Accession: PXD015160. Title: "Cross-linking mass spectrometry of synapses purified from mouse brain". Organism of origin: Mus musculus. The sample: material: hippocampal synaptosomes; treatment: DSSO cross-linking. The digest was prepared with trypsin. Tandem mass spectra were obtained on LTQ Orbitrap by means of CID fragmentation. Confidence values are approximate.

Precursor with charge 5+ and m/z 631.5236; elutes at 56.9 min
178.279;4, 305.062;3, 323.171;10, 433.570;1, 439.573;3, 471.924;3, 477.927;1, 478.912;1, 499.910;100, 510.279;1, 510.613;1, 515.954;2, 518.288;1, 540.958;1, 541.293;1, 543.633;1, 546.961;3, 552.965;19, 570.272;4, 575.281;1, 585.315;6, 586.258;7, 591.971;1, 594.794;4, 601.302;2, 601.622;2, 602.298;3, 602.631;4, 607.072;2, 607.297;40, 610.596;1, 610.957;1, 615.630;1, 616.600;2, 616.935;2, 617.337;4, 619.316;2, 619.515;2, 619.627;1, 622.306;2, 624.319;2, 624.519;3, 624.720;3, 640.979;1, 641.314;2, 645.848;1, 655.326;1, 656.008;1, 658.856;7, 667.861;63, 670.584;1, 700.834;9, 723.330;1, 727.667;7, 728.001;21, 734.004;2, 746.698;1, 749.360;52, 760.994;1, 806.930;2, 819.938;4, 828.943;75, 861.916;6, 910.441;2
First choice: GRRPTTPAPTPTTPPQPPDPSKPPPGPM[Oxidation]QH
ID confidence: probable, 90%
Modifications: oxidation on M28 | Chemical formula: C138H217N41O42S | Calculated monoisotopic mass: 3152.5826 Da | Precursor mass error: -0.3 ppm | Intensity explained: 79% | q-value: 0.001 | Source protein: E3 ubiquitin-protein ligase PPP1R11 (Ppp1r11, A5A4Y9) | Residues: 102-131 | Organism: Mus musculus | Precursor neutral mass: 3152.582 Da | Residues whose order the peaks leave open: G1-T10, P11-T12, P18-D19, P20-H30
Peak annotations:
323.171  int PPQ
477.927  b14+++
499.910  y14+++
510.279  b15+++
510.613  b15+++ 13C
518.288  b10++
552.965  b16+++
585.315  b17+++
594.794  y11++
607.297  y17+++
617.337  b12++
640.979  y18+++
641.314  y18+++ 13C
656.008  b19+++
658.856  b13-H2O++
667.861  b13++
700.834  y13++
749.360  y14++
819.938  b16-H2O++
828.943  b16++
861.916  y16++
910.441  y17++